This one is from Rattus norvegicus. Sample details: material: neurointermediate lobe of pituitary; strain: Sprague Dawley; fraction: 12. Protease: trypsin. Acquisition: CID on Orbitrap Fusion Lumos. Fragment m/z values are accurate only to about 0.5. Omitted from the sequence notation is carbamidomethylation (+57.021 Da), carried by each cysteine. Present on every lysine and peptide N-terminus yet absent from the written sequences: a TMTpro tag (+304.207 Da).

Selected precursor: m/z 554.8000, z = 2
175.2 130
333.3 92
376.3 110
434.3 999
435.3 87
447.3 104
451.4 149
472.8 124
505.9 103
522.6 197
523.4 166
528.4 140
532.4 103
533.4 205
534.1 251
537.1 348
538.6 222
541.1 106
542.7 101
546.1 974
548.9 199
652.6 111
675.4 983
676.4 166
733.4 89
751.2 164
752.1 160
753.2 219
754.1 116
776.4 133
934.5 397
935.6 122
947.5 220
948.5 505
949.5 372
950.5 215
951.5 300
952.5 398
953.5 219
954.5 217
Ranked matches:
- AALDGSDR | near certain, 98%
Elemental formula: C39[13C]7H78N12[15N]2O17; Monoisotopic mass: 1107.5845 Da; Cleavages seen: 4 of 7; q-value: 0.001; Protein: Low-density lipoprotein receptor-related protein (Lrp6, A0A0G2K0H3); Position in protein: 474-481; Neutral mass: 1107.585 Da; Order not fixed by the main ion series: L3-D4, G5-D7
Assignments: {"y4": 434.3, "b4": 675.4, "prec-H2O^2": 546.1, "b7": 934.5, "b4 13C": 676.4, "y1": 175.2, "b7 13C": 935.6, "b1": 376.3, "b2": 447.3, "a3": 532.4, "y7": 733.4, "y4 13C": 435.3}